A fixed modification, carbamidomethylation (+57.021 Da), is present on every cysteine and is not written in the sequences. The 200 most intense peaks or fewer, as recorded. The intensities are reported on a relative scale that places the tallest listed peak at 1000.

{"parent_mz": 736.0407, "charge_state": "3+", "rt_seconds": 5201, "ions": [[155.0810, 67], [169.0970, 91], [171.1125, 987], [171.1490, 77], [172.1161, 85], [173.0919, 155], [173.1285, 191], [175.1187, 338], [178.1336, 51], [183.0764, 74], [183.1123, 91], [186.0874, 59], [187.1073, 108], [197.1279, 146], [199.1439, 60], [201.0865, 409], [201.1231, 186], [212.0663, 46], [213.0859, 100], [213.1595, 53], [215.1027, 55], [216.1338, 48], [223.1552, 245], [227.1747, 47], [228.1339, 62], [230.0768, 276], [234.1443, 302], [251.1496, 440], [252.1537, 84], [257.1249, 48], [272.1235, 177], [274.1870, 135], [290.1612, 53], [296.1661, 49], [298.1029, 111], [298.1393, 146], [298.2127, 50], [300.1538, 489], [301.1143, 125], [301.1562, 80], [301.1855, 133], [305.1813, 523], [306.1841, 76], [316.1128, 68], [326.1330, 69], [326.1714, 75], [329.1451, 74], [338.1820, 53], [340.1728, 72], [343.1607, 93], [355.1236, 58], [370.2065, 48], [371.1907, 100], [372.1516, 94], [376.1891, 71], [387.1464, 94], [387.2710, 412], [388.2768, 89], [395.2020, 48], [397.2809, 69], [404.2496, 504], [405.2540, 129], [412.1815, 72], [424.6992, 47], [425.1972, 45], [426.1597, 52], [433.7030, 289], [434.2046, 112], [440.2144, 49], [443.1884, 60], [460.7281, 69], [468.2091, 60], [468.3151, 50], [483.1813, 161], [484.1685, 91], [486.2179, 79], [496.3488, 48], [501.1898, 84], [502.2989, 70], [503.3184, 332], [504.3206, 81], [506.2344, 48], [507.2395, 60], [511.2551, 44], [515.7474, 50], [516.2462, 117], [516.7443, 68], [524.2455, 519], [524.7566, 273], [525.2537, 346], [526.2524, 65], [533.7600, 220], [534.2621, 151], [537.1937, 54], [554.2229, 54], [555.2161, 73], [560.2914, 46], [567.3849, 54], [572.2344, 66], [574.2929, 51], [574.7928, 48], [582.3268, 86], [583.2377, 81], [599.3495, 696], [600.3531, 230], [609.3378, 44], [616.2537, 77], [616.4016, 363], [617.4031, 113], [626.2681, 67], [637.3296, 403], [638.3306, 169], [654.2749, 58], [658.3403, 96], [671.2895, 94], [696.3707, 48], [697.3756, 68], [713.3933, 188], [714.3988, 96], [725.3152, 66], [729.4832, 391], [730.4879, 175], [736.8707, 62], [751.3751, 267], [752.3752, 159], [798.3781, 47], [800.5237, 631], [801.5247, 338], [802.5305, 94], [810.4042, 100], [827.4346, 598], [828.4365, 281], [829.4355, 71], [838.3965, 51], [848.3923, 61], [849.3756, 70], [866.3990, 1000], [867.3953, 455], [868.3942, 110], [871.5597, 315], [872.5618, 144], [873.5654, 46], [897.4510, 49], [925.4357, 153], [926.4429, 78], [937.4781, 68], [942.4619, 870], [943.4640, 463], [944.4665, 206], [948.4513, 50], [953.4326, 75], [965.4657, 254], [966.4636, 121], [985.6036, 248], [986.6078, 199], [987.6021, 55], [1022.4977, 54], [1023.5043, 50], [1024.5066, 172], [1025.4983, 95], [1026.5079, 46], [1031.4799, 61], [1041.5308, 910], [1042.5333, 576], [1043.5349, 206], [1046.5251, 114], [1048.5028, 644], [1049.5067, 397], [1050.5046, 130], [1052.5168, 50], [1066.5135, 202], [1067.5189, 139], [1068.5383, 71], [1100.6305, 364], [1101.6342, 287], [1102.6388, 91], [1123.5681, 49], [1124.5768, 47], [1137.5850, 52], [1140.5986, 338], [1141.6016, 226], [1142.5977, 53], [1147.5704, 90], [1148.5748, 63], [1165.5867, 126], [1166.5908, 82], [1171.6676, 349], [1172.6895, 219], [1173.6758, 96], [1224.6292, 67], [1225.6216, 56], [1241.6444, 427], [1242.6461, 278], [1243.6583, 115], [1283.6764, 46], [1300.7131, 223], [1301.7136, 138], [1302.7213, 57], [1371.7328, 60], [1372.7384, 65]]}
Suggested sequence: HLSGELNDVTVVDNNPDLVR
Conf.: 0.99
Modifications: none
Molecular formula: C93H152N28O34
Error: -1.0 ppm
From protein: Trk system potassium uptake protein TrkA (trkA, Q5LRP2)
Taxon: Ruegeria pomeroyi
Order not shown by the fragments: H1-L2
Identified fragments:
175.12  y_1
274.19  y_2
387.27  y_3
502.30  y_4
599.35  y_5
713.39  y_6
827.43  y_7
942.46  y_8
1041.53  y_9
1140.60  y_10
1241.64  y_11
251.15  b_2
338.18  b_3
395.20  b_4
524.25  b_5
637.33  b_6
751.38  b_7
376.19  b_7^2
866.40  b_8
433.70  b_8^2
965.47  b_9
1066.51  b_10
533.76  b_10^2
1165.59  b_11
582.33  y_5-17
696.37  y_6-17
810.40  y_7-17
925.44  y_8-17
1024.51  y_9-17
1123.57  y_10-17
1224.63  y_11-17
897.45  y_16-18^2
506.23  b_5-18
848.39  b_8-18
849.38  b_8-17
424.70  b_8-18^2
1048.50  b_10-18
524.76  b_10-18^2
1147.57  b_11-18
574.29  b_11-18^2
223.16  a_2
609.34  a_6
937.48  a_9
1137.59  a_11
171.15  internal-VV-28
173.13  internal-LS-28
183.11  internal-LS-18
187.11  internal-DV-28
199.14  internal-VV
201.12  internal-LS
213.09  internal-PD
213.16  internal-LV
215.10  internal-DV
228.13  internal-LN
230.08  internal-ND
326.17  internal-PDL
329.15  internal-NDV
343.16  internal-LND
440.21  internal-NPDL
443.19  internal-VDNN
252.15  b_2 isotope
388.28  y_3 isotope
425.20  b_8-18^2 isotope
434.20  b_8^2 isotope
525.25  b_10-18^2 isotope
534.26  b_10^2 isotope
574.79  b_11-18^2 isotope
600.35  y_5 isotope
638.33  b_6 isotope
714.40  y_6 isotope
752.38  b_7 isotope
828.44  y_7 isotope
829.44  y_7 2nd isotope
867.40  b_8 isotope
868.39  b_8 2nd isotope
926.44  y_8-17 isotope
943.46  y_8 isotope
944.47  y_8 2nd isotope
966.46  b_9 isotope
1042.53  y_9 isotope
1043.53  y_9 2nd isotope
1049.51  b_10-18 isotope
1050.50  b_10-18 2nd isotope
1067.52  b_10 isotope
1124.58  y_10-17 isotope
1141.60  y_10 isotope
1142.60  y_10 2nd isotope
1148.57  b_11-18 isotope
1166.59  b_11 isotope
1242.65  y_11 isotope
1243.66  y_11 2nd isotope
Probably co-isolated: VAEADNAALLVVASK/2 at m/z 735.91, with b_2 171.11, y_2 234.14, b_3 300.15, y_3 305.18, b_4 371.19, y_4 404.25, b_5 486.22, y_5 503.32, y_6 616.40, y_7 729.48, y_8 800.52, y_9 871.56, y_10 985.60, y_11 1100.63, y_12 1171.67, y_13 1300.71

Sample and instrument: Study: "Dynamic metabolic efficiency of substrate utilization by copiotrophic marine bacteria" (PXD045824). Species in the dataset: Alteromonas macleodii and Ruegeria pomeroyi DSS-3. Cleavage enzyme: trypsin. Spectrometer: Orbitrap Fusion.